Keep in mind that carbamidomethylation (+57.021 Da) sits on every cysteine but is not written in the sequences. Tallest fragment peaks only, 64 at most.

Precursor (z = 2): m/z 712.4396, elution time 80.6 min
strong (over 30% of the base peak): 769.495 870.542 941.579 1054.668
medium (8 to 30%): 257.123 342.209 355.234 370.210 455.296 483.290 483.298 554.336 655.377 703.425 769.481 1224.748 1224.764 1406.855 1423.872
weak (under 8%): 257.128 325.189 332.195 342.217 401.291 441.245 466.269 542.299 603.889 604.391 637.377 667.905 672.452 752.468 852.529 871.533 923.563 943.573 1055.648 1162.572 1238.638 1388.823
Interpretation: AQGLIATPGTLLLR
How sure: 0.99
Modified residues: none
Elemental formula: C64H114N18O18
Monoisotopic mass: 1422.8558 Da
Cleavages seen: 8 of 13
Neutral mass: 1422.865 Da
Order not fixed by the main ion series: A1-Q2, G9-L11, L12-R14
Annotated peaks:
| m/z | ion |
|---|---|
| 257.123 | b3 |
| 342.217 | a4 |
| 355.234 | internal GLIA |
| 370.210 | b4 |
| 401.291 | y3 |
| 455.296 | a5 |
| 466.269 | b5-NH3 |
| 483.290 | b5 |
| 554.336 | b6 |
| 603.889 | y12-H2O 2+ |
| 604.391 | y12-H2O 2+ M+1 |
| 637.377 | b7-H2O |
| 655.377 | b7 |
| 667.905 | y13-H2O 2+ |
| 672.452 | y6 |
| 703.425 | precursor-H2O 2+ |
| 752.468 | y7-NH3 |
| 769.495 | y7 |
| 852.529 | y8-H2O |
| 870.542 | y8 |
| 923.563 | y9-H2O |
| 941.579 | y9 |
| 1054.668 | y10 |
| 1224.764 | y12 |
| 1423.872 | precursor |

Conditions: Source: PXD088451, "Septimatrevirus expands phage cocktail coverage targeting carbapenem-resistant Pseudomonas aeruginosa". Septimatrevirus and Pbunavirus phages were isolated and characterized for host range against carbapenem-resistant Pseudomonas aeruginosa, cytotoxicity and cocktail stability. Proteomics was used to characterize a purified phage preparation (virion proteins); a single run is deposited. Enzyme used for proteolysis: trypsin. Note that the instrument was timsTOF HT.